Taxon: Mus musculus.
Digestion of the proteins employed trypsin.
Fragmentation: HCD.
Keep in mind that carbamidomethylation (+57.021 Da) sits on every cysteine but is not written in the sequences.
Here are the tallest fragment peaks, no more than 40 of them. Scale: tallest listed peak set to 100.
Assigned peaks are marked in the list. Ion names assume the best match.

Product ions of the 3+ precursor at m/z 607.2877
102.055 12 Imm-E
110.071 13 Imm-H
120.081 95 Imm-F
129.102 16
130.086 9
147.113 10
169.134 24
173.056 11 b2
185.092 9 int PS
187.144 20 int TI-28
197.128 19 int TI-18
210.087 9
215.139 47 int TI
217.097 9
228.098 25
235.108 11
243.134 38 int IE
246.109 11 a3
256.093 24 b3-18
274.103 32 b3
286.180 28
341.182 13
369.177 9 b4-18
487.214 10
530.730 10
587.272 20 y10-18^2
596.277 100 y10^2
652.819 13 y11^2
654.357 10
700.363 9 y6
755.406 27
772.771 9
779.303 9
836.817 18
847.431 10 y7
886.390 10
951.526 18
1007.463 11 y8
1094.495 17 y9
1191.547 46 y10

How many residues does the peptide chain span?
16 residues long.

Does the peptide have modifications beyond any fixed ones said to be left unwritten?
No, there is none to report.

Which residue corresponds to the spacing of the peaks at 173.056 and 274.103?
Peak-to-peak difference 101.047; matches threonine (T), residue mass 101.048.

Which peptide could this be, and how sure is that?
DGTIEIPSCFKEHSSL
Reliability: very strong, 99%

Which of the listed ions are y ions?
y6, y7, y8, y9, y10 and y11.

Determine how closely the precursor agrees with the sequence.
A theoretical m/z of 607.2892 puts the error at -2.5 ppm.

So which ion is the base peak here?
The ion y10^2 accounts for m/z 596.277: the last 10 residues (PSCFKEHSSL), charge 2+.

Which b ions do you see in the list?
b2 and b3.